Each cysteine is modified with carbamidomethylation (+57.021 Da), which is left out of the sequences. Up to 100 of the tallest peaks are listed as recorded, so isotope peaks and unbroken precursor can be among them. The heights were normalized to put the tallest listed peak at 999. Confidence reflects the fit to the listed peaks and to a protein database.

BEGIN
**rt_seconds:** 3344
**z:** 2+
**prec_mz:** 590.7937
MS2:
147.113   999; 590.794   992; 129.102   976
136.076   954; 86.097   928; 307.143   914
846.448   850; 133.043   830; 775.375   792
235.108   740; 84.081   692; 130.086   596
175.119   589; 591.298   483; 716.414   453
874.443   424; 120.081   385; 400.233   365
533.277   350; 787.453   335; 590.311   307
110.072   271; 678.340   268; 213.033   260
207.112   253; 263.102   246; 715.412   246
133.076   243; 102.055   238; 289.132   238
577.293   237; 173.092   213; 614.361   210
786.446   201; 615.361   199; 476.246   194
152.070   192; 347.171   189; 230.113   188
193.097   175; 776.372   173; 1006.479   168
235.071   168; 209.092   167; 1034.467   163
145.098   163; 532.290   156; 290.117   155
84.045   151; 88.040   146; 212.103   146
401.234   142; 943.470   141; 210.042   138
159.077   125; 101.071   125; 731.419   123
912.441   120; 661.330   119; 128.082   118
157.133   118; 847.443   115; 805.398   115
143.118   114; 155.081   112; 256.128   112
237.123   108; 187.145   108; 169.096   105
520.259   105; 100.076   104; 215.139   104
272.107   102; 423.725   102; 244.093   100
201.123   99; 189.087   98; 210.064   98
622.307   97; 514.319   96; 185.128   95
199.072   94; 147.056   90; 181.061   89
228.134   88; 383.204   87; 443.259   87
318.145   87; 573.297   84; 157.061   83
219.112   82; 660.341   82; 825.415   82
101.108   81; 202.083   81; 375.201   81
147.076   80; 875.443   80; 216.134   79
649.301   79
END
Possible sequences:
- DFLRENVCK [0.99]
Mods: only the fixed ones; Monoisotopic mass: 1179.5706 Da; Precursor mass error: +1.9 ppm; Protein match: Saposin B-type domain-containing protein (spp-10, Q18276); Protein's organism: Caenorhabditis elegans; Stretches of unproven order: none
Peak annotations:
84.045 imm. E-H2O
84.081 imm. K-NH3
86.097 imm. L/I
88.040 a1
101.108 imm. K
102.055 imm. E
120.081 imm. F
129.102 y1-H2O
130.086 y1-NH3
133.043 imm. C(cam)
147.113 y1
235.108 a2
263.102 b2
289.132 y2-H2O
290.117 y2-NH3
307.143 y2
520.259 y4
532.290 b4
533.277 y8²⁺
590.794 precursor²⁺
591.298 precursor²⁺+i
649.301 y5
661.330 b5
775.375 b6
776.372 b6+i
805.398 y6
846.448 a7
847.443 a7+i
874.443 b7
875.443 b7+i
1006.479 a8
1034.467 b8

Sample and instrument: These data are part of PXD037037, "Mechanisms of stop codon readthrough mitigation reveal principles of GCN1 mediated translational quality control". Species in the dataset: Caenorhabditis elegans and Homo sapiens. Peptides were generated by digestion with trypsin. Fragment spectra were generated by HCD and measured on Q Exactive HF.